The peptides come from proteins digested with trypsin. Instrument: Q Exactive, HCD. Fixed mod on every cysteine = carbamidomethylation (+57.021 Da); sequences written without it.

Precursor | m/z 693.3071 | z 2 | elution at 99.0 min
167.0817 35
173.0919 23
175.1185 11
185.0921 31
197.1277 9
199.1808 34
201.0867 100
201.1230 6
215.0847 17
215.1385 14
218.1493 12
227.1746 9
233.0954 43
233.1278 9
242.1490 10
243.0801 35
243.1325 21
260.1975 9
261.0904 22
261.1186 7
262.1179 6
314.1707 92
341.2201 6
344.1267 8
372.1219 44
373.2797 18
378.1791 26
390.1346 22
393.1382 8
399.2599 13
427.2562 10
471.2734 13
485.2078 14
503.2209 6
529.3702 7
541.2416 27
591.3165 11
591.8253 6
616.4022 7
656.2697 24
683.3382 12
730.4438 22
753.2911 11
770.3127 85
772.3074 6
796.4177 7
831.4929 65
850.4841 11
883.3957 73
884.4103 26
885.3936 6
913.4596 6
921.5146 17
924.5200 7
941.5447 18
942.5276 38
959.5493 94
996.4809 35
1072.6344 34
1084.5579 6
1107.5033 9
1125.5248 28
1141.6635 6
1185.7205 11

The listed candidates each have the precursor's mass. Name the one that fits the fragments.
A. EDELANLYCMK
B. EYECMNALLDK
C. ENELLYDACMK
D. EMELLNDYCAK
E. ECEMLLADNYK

Answer: D
The b and y ion matches total 0 for A, 0 for B, 0 for C, 11 for D and 0 for E.

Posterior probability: 0.99
Marked peaks:
y6 770.31
y7 883.40
b3-H2O 372.12
a2 233.10
y8 996.48
b2-H2O 243.08
y9 1125.52
y4 541.24
y3 378.18
y5 656.27
b2 261.09
b3 390.13
b4-H2O 485.21
y2 218.15
y6-NH3 753.29
y9-H2O 1107.50
internal NDY 393.14
y2-NH3 201.12
internal LLN 341.22
b4 503.22
Likely interfering peptide: AELIQTNSGVLIK, charge 2, m/z 693.40; its peaks: b2 201.09, y2 260.20, b3 314.17, y3 373.28, b4 427.26, y5 529.37, y6 616.40, y7 730.44, y8 831.49, y9 959.55, y10 1072.63, y11 1185.72